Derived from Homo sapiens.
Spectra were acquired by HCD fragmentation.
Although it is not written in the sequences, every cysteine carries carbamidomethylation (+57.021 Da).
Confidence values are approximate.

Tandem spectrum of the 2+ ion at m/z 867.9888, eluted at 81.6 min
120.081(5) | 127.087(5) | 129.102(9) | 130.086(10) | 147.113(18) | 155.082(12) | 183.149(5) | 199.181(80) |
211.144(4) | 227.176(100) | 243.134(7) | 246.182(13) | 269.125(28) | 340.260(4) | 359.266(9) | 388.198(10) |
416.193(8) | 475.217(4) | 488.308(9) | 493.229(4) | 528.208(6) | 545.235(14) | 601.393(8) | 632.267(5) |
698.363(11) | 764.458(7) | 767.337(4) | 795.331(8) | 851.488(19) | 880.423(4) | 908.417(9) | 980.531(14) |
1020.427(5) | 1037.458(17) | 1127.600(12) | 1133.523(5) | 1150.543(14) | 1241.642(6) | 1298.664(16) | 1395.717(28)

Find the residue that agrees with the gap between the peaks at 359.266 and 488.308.
Gap of 129.042 observed, consistent with residue mass 129.043 for glutamate (E).

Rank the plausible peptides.
LLLPGNFESYLELVK (0.99)

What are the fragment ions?
* 147.11 = y1
* 246.18 = y2
* 359.27 = y3
* 488.31 = y4
* 601.39 = y5
* 764.46 = y6
* 851.49 = y7
* 980.53 = y8
* 1127.60 = y9
* 1241.64 = y10
* 1298.66 = y11
* 1395.72 = y12
* 698.36 = y12(2+)
* 227.18 = b2
* 340.26 = b3
* 129.10 = y1-H2O
* 130.09 = y1-NH3
* 199.18 = a2
* 127.09 = int PG-CO
* 155.08 = int PG
* 183.15 = int LP-CO
* 211.14 = int LP
* 243.13 = int LE
* 269.13 = int PGN
* 416.19 = int PGNF
* 493.23 = int ESYL
* 545.24 = int PGNFE
* 632.27 = int PGNFES
* 120.08 = immonium F

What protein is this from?
Succinate dehydrogenase cytochrome b560 subunit, mitochondrial (SDHC, Q99643), residues 90 to 104.

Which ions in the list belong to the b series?
b2 and b3.

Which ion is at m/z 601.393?
m/z 601.393 represents y5, namely the last 5 residues (LELVK), charge 1+.